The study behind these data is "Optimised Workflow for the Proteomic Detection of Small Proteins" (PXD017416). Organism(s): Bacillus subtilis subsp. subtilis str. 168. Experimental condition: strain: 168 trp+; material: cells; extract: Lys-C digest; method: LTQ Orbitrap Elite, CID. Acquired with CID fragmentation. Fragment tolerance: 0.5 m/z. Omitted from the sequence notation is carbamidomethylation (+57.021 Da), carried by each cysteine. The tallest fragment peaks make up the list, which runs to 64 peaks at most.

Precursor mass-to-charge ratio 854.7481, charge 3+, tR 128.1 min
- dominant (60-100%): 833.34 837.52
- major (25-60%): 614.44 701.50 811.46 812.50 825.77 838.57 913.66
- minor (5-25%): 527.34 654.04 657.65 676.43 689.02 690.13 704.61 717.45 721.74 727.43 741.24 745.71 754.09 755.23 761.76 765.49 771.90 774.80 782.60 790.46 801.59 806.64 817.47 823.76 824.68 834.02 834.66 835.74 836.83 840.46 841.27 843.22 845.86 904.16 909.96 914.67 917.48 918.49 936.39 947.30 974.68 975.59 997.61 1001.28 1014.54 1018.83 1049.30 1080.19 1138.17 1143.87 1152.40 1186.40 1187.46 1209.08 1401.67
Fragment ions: 527.34 (y5), 614.44 (y6 +S), 727.43 (y7 +I), 913.66 (y9 +GE), 1014.54 (y10 +T), 689.02 (y14++), 1186.40 (b10), 1401.67 (b13 +SGA), 701.50 (b13++), 774.80 (b14++ +F), 825.77 (b15++ +T), 918.49 (b17++ +GE), 1018.83 (b19++ +IS), 1152.40 (b22++ +PVA), 997.61 (y10-NH3), 914.67 (y9 iso1)
Hits:
#1 [Carbamyl]-VGAQNMHFEESGAFTGEISPVALK, 30%